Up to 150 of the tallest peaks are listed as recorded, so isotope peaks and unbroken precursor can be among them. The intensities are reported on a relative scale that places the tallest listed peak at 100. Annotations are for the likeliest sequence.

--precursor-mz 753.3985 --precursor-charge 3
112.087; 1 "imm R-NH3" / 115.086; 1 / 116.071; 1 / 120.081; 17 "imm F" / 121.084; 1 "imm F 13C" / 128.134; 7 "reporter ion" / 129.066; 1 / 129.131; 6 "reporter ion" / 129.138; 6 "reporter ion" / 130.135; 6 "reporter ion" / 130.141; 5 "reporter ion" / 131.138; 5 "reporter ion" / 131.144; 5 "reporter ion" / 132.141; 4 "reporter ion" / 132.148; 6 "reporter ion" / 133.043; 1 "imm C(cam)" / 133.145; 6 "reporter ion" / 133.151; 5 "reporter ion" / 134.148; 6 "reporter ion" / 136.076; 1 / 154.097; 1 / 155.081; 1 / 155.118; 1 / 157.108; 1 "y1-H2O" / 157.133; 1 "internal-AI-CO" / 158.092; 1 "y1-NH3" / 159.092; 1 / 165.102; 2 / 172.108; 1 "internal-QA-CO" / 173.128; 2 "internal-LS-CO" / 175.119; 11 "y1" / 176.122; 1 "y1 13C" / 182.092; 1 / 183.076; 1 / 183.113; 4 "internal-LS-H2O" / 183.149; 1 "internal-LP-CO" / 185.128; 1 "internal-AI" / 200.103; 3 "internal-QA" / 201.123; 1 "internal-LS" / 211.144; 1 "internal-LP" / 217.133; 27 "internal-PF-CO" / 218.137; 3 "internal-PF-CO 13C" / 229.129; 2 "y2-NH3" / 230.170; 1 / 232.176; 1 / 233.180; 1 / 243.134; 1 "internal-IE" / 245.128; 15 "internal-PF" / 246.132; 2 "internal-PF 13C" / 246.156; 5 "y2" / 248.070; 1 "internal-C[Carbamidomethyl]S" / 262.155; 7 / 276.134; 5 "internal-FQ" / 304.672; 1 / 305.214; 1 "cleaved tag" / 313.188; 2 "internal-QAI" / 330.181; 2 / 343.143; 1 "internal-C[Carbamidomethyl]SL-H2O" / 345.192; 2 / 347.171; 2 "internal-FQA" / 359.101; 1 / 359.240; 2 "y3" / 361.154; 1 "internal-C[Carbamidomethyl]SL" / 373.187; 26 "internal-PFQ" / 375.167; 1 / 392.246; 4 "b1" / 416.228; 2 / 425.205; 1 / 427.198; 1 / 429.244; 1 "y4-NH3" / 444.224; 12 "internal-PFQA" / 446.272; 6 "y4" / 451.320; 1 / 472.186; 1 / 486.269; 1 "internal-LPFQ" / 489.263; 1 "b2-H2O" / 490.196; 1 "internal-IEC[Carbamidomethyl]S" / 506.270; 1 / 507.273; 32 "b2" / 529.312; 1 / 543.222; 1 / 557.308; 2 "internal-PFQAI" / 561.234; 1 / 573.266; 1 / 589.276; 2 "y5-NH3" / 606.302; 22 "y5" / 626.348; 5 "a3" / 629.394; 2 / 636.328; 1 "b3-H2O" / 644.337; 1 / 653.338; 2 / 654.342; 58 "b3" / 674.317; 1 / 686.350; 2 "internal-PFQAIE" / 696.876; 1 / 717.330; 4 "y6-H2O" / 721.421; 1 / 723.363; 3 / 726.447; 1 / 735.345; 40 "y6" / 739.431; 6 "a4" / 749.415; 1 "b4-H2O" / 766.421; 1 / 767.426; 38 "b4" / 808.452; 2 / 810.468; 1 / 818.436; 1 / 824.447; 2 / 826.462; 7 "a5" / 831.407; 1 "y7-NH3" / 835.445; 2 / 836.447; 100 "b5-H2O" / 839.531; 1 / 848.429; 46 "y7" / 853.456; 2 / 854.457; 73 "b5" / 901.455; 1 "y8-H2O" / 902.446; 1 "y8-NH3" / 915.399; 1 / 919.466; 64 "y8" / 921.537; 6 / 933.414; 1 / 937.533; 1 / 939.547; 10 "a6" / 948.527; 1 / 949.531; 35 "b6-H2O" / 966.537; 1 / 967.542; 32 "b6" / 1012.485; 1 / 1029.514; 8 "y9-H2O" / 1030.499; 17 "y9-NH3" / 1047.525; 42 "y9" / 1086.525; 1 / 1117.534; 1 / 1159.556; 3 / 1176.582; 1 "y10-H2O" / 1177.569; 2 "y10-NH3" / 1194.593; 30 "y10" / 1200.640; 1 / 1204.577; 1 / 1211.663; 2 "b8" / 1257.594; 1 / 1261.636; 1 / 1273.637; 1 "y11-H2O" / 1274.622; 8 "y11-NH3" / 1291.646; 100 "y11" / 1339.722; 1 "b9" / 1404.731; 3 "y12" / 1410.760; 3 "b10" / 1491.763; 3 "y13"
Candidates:
1. [TMTpro]-SDFLSLPFQAIEC[Carbamidomethyl]SLAR: 0.99
Mods: a TMTpro tag on the N-terminus and carbamidomethylation on C13
Elemental formula: C95[13C]7H161N23[15N]2O30S
Monoisotopic mass: 2257.1737 Da
Error: -0.0 ppm
Share of listed intensity explained: 93%
Protein match: Tudor and KH domain-containing protein (Tdrkh, A6K2Q7)
Location: 407-423
Taxon: Rattus norvegicus
Neutral mass: 2257.174 Da
Residues the ladder does not order: none

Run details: The sample was taken from Rattus norvegicus. The sample: material: hippocampus; time: aged (70 weeks old at start); tmt mix: ethanol gavage and water gavage rats; fraction: 15. For digestion, trypsin was used. Spectrometer: Q Exactive HF.